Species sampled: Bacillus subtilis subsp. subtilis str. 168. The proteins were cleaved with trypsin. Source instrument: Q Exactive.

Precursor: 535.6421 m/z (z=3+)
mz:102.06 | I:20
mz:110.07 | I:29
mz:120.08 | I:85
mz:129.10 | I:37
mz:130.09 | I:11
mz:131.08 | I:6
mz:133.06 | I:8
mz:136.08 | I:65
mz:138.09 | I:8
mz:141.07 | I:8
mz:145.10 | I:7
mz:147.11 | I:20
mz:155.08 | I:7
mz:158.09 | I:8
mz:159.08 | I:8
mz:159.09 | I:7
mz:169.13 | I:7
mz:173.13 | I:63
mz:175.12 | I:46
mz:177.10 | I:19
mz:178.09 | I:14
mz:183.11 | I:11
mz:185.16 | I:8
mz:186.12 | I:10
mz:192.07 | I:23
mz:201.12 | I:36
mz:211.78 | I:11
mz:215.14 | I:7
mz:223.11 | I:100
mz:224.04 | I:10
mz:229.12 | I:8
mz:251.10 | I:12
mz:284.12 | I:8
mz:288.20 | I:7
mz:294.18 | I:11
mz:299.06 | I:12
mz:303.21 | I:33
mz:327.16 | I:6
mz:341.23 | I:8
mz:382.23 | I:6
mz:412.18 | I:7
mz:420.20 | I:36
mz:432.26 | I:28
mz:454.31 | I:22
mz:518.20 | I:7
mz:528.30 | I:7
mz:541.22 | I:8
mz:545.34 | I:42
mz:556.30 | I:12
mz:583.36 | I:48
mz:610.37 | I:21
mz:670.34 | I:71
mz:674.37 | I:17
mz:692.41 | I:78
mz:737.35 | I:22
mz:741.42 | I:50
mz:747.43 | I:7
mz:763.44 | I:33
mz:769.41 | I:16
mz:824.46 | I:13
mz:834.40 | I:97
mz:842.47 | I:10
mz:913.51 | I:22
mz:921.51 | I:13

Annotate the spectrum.
175.12 is y1 | 303.21 is y2 | 432.26 is y3 | 545.34 is y4 | 692.41 is y5 | 763.44 is y6 | 382.23 is y6 2+ | 921.51 is y8 | 341.23 is b3 | 454.31 is b4 | 583.36 is b5 | 741.42 is b7 | 842.47 is b8 | 913.51 is b9 | 158.09 is y1-NH3 | 824.46 is b8-H2O | 102.06 is immonium E | 120.08 is immonium F

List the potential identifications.
RLALETGTAFIEKR
Confidence in the match: high, 99%

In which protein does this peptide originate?
Methylthioribose kinase (mtnK, O31663), residues 365 to 378.

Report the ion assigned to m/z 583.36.
The signal at m/z 583.36 is annotated b5: the first 5 residues (RLALE), charge 1+.